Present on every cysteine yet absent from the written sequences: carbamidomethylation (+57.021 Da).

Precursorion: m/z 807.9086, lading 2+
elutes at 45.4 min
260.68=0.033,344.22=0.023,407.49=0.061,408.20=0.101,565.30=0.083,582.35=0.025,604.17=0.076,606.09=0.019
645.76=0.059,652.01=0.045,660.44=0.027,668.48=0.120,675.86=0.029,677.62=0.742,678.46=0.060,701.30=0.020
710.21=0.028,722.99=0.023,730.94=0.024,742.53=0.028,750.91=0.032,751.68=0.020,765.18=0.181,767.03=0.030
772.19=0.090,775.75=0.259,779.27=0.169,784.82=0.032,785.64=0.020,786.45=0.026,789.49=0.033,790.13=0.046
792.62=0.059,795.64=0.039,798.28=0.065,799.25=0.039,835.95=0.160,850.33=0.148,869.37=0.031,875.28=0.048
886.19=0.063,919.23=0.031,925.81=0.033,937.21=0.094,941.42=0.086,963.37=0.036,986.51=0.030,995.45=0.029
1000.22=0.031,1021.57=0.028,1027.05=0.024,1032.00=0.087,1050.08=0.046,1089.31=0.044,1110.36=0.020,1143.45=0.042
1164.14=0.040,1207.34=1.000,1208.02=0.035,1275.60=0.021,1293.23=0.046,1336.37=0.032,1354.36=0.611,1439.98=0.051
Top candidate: IM(ox)FPM(ox)IATLNEFR
How sure: firm, 99%
Other possibilities: none in contention
Elemental formula: C73H115N17O20S2 | Calculated mass: 1613.7946 Da | Precursor mass error: +5.0 ppm | Order not shown by the fragments: I1-M2, N10-R13
Interpreted peaks: y4 565.30; y6 779.27; y7 850.33; y8 963.37; y9 1110.36; y10 1207.34; y10²⁺ 604.17; y11 1354.36; y11²⁺ 677.62; b3 408.20; b5 652.01; b6 765.18; b7 835.95; b8 937.21; y11-H2O 1336.37; b8-H2O 919.23

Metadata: Organism: Trichococcus patagoniensis. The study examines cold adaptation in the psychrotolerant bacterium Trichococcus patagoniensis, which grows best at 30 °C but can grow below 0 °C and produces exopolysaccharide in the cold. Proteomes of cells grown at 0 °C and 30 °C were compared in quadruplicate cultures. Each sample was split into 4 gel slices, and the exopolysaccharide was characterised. The sample: strain: DSM 18806T; material: cells; treatment: growth at 0 °C; extract: French press lysate, in-gel tryptic digest; fraction: gel slice b. Cleaved with trypsin. Fragment spectra were generated by CID and measured on LTQ Orbitrap. Fragment tolerance: 0.5 m/z.